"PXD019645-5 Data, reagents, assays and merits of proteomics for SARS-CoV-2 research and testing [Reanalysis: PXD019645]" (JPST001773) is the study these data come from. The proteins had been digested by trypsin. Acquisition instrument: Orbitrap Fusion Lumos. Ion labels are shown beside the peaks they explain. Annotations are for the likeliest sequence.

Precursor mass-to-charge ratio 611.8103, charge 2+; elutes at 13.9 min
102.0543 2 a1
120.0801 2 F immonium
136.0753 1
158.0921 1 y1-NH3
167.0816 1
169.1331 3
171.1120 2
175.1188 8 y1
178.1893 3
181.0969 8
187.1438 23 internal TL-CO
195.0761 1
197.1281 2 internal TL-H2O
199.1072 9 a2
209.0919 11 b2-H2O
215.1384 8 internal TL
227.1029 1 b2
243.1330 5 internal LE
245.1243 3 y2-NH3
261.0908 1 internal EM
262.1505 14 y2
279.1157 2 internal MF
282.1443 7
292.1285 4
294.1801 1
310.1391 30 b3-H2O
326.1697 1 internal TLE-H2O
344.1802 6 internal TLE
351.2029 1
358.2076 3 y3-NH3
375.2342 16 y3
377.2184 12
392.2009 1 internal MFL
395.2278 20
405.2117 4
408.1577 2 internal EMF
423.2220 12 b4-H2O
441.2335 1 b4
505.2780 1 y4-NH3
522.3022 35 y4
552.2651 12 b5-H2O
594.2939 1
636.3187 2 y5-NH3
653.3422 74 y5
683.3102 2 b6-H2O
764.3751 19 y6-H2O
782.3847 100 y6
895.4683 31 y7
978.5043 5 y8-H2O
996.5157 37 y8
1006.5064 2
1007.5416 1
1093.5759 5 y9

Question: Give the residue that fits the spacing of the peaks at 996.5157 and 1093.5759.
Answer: The spacing of 97.0602 matches proline (P), whose residue mass is 97.0528.

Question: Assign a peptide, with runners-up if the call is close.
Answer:
#1 EPTLEMFLSR, probability 99%

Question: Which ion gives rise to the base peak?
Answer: Identity of m/z 782.3847: y6 - the last 6 residues (EMFLSR), charge 1+.

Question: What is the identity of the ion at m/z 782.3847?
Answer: The ion observed at m/z 782.3847 is y6. It represents the last 6 residues (EMFLSR), charge 1+.